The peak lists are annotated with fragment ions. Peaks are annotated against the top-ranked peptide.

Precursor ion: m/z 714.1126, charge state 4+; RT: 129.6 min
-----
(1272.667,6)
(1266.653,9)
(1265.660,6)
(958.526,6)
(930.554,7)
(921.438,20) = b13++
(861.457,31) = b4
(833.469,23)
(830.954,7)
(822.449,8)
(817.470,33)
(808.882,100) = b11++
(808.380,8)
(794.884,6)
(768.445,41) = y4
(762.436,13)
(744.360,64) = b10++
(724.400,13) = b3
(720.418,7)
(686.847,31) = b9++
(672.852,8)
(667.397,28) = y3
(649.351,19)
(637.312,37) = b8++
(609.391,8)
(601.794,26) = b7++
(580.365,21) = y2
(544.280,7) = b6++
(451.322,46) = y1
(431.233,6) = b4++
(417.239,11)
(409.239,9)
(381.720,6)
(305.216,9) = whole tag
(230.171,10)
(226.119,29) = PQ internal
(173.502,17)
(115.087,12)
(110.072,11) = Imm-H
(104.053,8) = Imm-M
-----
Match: [TMTpro]-YQQHPEDAVDEPQMLTSEK[TMTpro]
Confidence: 99%
Modifications: a TMTpro tag on the N-terminus and a TMTpro tag on K19
Calculated monoisotopic mass: 2852.4148 Da
Precursor error: +2.3 ppm
Bond coverage: 13 of 18
Protein: DNA (cytosine-5)-methyltransferase 1 (Dnmt1, P13864)
Protein's organism: Mus musculus
Observed mass: 2852.421 Da
Residues whose order the peaks leave open: Y1-Q3, P5-E6, P12-Q13, M14-L15

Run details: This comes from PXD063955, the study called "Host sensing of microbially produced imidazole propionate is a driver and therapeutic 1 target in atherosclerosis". The sample was obtained from Mus musculus. Proteolytic enzyme: trypsin. Instrument: Orbitrap Fusion; fragmentation: HCD.